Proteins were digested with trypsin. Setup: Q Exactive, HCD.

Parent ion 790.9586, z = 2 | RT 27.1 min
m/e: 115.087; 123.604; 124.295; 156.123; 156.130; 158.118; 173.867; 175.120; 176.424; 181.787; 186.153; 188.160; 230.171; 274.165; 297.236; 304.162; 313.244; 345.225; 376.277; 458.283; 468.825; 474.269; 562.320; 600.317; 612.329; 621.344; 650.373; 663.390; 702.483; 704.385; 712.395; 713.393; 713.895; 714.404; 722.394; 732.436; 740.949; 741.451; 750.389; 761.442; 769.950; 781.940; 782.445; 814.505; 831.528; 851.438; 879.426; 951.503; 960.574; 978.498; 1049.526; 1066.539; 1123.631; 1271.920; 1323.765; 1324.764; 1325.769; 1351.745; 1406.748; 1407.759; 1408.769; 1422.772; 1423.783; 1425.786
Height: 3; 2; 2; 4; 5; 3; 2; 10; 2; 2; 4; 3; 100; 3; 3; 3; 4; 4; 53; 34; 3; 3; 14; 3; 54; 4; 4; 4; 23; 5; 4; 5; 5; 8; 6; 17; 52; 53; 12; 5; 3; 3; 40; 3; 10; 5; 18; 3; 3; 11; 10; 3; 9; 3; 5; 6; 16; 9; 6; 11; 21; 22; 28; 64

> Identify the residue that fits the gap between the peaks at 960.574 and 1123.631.
The distance between the peaks is 163.057, which fits the residue mass of tyrosine (Y), 163.063.

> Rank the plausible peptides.
#1 [+229.1629]-K[+100.0160]YEEVARK[+229.1629] (confidence 90%)

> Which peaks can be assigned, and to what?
[(376.28, "y1"), (702.48, "y4"), (831.53, "y5"), (960.57, "y6"), (1123.63, "y7"), (562.32, "y7^2"), (458.28, "b1"), (621.34, "b2"), (750.39, "b3"), (879.43, "b4"), (978.50, "b5"), (1049.53, "b6"), (814.51, "y5-17"), (722.39, "a3"), (851.44, "a4"), (782.45, "p-17^2"), (230.17, "cleaved tag")]

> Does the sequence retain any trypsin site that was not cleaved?
Count: 1. Location: after R7.

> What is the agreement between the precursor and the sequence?
Against the calculated m/z of 790.9561, the error is +3.2 ppm.